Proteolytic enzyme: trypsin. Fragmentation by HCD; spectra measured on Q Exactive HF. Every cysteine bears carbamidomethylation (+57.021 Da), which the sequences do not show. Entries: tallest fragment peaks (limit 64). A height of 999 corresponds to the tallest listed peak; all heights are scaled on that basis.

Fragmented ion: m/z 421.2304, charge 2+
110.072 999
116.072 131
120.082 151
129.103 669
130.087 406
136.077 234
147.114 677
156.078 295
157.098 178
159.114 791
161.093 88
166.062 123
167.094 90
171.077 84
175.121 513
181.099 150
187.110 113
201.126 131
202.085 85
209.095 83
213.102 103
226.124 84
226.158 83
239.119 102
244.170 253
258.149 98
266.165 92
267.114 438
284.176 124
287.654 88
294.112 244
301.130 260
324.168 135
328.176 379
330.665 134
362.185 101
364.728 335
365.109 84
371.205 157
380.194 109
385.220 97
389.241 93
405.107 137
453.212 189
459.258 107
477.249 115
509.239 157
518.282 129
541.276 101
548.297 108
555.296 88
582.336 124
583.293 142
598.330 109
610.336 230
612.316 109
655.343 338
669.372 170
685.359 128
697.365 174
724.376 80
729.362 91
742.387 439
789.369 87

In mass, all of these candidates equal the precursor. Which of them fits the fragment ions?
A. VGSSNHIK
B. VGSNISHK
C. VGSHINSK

Pick B, VGSNISHK. The counts of b and y ions that match are 5 for A, 7 for B and 5 for C.

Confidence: secure
Ions assigned: 110.07 (H immonium), 129.10 (a_2), 130.09 (y_1-NH3), 147.11 (y_1), 157.10 (b_2), 284.18 (y_2), 371.21 (y_3), 598.33 (y_5), 685.36 (y_6), 724.38 (y_7-H2O), 742.39 (y_7)